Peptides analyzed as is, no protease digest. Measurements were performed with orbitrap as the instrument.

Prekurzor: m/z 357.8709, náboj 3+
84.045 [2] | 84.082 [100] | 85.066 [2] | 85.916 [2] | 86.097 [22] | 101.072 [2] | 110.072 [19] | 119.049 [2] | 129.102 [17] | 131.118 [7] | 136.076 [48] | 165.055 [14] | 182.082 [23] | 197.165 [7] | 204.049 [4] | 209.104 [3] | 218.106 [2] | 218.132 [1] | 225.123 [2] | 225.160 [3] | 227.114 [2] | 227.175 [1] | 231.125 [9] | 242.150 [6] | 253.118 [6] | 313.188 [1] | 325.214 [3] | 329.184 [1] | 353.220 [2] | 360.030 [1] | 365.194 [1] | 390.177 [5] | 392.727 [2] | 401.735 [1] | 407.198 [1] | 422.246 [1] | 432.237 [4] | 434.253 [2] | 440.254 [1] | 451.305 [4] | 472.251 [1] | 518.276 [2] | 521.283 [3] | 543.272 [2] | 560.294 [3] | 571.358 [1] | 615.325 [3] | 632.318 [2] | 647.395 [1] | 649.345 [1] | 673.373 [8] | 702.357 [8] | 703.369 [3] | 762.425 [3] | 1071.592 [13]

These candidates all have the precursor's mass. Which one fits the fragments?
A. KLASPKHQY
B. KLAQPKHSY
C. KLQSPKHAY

It is C, KLQSPKHAY.

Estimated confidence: almost certain, 99%
Assigned peaks: {"84.045": "Q-NH3 immonium", "84.082": "K-NH3 immonium", "86.097": "L/I immonium", "101.072": "Q immonium", "110.072": "H immonium", "136.076": "Y immonium", "182.082": "y1", "225.160": "b2-NH3", "253.118": "y2", "313.188": "internal-SPK", "329.184": "internal-LQS", "353.220": "b3-NH3", "390.177": "y3", "401.735": "b7-NH3++", "407.198": "y7-NH3++", "434.253": "internal-PKHA", "440.254": "b4-NH3", "472.251": "y8++", "518.276": "y4", "615.325": "y5", "702.357": "y6", "1071.592": "parent"}